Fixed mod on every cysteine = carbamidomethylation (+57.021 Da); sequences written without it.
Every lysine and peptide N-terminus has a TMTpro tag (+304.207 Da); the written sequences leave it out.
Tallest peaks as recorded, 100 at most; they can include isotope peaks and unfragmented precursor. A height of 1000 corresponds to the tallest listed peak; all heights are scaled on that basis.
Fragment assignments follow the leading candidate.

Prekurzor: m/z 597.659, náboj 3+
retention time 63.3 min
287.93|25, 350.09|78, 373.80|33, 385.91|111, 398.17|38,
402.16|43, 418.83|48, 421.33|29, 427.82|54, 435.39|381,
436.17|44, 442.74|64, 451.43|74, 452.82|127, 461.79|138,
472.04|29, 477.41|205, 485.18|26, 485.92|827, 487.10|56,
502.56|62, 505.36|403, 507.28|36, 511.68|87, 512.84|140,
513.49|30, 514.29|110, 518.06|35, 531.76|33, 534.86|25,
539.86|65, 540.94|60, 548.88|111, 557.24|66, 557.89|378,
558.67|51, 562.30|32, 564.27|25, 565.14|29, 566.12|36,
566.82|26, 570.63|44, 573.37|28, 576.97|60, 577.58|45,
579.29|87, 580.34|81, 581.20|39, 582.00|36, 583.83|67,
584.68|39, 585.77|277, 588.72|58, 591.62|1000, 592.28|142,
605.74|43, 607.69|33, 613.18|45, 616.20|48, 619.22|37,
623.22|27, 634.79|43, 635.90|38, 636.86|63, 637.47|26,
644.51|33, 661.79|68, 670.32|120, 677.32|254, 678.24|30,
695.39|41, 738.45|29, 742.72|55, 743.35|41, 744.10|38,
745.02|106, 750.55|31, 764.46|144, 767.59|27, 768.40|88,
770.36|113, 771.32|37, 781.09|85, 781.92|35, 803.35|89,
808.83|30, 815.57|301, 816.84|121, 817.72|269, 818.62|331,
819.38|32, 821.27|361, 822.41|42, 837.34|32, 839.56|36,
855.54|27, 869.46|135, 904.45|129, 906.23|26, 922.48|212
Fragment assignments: y5 (677.32), y6 (764.46), y7 (821.27), y8 (922.48), y8++ (461.79), y9++ (511.68), b2 (505.36), b5 (770.36), b6 (869.46), b6++ (435.39), b7++ (485.92), b8++ (514.29), b9++ (557.89), y8-H2O++ (452.82), b9-H2O++ (548.88), precursor-H2O+++ (591.62), y5 isotope (678.24), b5 isotope (771.32), y7 isotope (822.41)
Rank 1: VTPPAVTGSPEFER (firm, 99%)
Mods: only the fixed ones; Monoisotopic mass: 1789.9535 Da; Organism: Homo sapiens; Measured neutral mass: 1789.955 Da

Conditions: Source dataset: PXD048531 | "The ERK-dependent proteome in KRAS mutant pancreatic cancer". Sample species: Homo sapiens. The study maps ERK-dependent protein and phosphosite changes in KRAS mutant pancreatic cancer cell lines treated with the selective ERK1/2 inhibitor SCH772984 or DMSO for 1 and 24 h. Each cell line forms one TMTpro 16-plex set (quadruplicates per condition and time), fractionated by high-pH reversed phase and analysed for global proteome and Fe-NTA/TiO2-enriched phosphoproteome. Conditions of this sample: material: cultured cells; health: pancreatic ductal adenocarcinoma (KRAS mutant); extract: total peptides (global proteome); multiplexed conditions: SCH772984 1 uM vs vehicle (DMSO), 1 h and 24 h; fraction: 15. Digestion was done with trypsin. Mass spectrometer: Orbitrap Fusion Lumos. Fragmentation method: CID. Fragment tolerance: 0.5 m/z.